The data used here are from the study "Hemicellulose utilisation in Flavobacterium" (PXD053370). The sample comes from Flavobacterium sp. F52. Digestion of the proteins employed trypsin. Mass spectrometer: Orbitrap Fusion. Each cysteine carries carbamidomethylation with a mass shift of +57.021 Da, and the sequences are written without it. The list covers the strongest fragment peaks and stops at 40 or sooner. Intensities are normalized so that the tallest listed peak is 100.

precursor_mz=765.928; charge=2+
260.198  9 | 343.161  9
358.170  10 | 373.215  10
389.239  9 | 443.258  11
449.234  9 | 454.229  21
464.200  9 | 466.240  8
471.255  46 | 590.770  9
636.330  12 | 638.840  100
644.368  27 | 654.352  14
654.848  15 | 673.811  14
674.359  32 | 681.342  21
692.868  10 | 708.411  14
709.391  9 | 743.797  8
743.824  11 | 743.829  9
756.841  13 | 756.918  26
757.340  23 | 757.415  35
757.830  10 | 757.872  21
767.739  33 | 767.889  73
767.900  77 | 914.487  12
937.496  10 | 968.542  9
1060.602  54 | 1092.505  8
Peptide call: DKNIPFKDAIELK (prob. 99%)
Molecular formula: C70H115N17O21
Calculated mass: 1529.8453 Da
Matched intensity: 33%
Cleavages seen: 7 of 12
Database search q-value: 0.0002
Protein: Valine--tRNA ligase (valS, A0ABY0LK56)
Observed mass: 1529.841 Da
Residues whose order the peaks leave open: P5-I10
Explained peaks: 260.198: y2; 389.239: y3; 1060.602: y9; 644.368: y11++; 708.411: y12++; 358.170: b3; 471.255: b4; 636.330: b11++; 692.868: b12++; 454.229: b4-NH3; 443.258: a4; 756.918: precursor-H2O++; 757.415: precursor-NH3++